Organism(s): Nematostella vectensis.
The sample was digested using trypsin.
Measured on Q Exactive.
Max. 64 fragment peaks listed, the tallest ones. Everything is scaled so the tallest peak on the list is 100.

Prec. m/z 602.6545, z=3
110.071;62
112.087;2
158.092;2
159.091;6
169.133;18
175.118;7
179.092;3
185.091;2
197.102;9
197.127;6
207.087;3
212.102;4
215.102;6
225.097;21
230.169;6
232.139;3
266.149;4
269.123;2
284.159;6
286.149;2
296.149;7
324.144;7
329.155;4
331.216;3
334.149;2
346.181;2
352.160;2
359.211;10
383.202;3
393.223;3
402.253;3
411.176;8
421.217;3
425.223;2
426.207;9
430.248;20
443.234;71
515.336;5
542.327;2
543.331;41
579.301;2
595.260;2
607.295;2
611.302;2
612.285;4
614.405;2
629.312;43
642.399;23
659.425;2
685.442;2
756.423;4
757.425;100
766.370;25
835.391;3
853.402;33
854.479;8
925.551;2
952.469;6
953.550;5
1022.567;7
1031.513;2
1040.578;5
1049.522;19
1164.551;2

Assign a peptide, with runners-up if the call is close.
[TMT6plex]-EALVDPVSHWPNGR (99%)

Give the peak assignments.
imm H 110.071, imm R-NH3 112.087, y1-NH3 158.092, imm W 159.091, internal-PV-CO 169.133, y1 175.118, internal-SH-CO 197.102, internal-PV 197.127, internal-SH-H2O 207.087, internal-PN 212.102, internal-VD 215.102, internal-SH 225.097, cleaved tag 230.169, y2 232.139, internal-PVS-H2O 266.149, internal-PNG 269.123, internal-PVS 284.159, internal-HW-CO 296.149, internal-HW 324.144, y3-NH3 329.155, a1 331.216, y3 346.181, b1 359.211, a2 402.253, internal-SHW 411.176, internal-PVSH 421.217, y4-H2O 425.223, y4-NH3 426.207, b2 430.248, y4 443.234, a3 515.336, b3 543.331, internal-PVSHW 607.295, y5-NH3 612.285, a4 614.405, y5 629.312, b4 642.399, b5 757.425, y6 766.370, y7-H2O 835.391, y7 853.402, b6 854.479, a7 925.551, y8 952.469, b7 953.550, b8-H2O 1022.567, y9-H2O 1031.513, b8 1040.578, y9 1049.522, y10 1164.551

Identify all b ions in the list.
b1, b2, b3, b4, b5, b6, b7 and b8.

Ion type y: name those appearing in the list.
y1, y2, y3, y4, y5, y6, y7, y8, y9 and y10.

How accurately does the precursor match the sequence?
The deviation from the calculated m/z of 602.6547 is -0.4 ppm.

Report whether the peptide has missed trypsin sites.
None present.